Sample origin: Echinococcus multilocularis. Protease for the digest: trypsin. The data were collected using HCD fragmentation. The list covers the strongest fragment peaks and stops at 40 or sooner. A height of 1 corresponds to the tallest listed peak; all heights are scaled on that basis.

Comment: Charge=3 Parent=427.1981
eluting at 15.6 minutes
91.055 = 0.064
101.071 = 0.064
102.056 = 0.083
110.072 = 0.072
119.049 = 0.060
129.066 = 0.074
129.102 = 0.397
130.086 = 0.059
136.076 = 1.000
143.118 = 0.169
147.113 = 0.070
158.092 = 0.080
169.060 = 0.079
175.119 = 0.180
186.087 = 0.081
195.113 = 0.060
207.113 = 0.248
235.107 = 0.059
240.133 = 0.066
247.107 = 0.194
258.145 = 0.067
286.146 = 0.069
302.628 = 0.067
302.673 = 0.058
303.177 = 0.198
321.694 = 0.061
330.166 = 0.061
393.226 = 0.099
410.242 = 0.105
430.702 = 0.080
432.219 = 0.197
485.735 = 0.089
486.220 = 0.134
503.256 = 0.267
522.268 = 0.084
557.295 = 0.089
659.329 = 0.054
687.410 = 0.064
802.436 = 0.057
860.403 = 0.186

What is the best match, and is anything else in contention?
YAGQGGSHEAFR (99%)

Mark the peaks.
- 136.08: immonium Y
- 207.11: a2
- 860.40: y8
- 175.12: y1
- 486.22: y9-NH3++
- 393.23: y3
- 485.74: y9-H2O++
- 522.27: y4
- 102.06: immonium E
- 186.09: int(GQ)
- 158.09: y1-NH3
- 430.70: y8++
- 129.07: int(AG)
- 110.07: immonium H
- 101.07: immonium Q
- 330.17: y5++
- 235.11: b2
- 659.33: y5